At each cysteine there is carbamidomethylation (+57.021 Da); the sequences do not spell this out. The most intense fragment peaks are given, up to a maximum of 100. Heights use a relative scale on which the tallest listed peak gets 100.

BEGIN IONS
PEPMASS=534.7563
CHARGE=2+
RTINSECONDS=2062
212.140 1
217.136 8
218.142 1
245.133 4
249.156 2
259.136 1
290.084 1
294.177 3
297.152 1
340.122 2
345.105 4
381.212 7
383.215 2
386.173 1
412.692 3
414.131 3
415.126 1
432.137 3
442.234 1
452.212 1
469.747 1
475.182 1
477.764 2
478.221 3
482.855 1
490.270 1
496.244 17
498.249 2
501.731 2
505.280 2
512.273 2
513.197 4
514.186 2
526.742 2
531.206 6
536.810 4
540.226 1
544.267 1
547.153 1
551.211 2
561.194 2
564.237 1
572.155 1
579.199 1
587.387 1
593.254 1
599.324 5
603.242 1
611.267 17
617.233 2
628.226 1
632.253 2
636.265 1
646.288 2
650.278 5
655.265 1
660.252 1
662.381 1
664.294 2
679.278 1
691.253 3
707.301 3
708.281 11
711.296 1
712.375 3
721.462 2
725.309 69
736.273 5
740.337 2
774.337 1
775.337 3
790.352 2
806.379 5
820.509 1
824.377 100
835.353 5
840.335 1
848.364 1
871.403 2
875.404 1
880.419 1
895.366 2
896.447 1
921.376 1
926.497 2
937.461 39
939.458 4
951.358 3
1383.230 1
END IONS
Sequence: MLVNDDSFK
Estimated probability: 99%
Theoretical neutral mass: 1067.4957 Da; Intensity explained: 67%; Protein's organism: Flavobacterium johnsoniae; Peptide ends: one end was not made by the enzyme; Stretches of unproven order: F8-K9
Fragment matches:
294.177  y2
381.212  y3
496.244  y4
611.267  y5
725.309  y6
824.377  y7
412.692  y7++
937.461  y8
245.133  b2
593.254  y5-H2O
707.301  y6-H2O
708.281  y6-NH3
217.136  a2
345.105  int NDD
432.137  int NDDS
218.142  a2 13C

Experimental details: Sample: Flavobacterium johnsoniae. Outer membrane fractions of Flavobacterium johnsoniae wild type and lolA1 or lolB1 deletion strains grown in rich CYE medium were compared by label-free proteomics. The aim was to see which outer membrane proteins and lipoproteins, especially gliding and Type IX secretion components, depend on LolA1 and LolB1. Protein cleavage by trypsin. Measured on timsTOF Pro.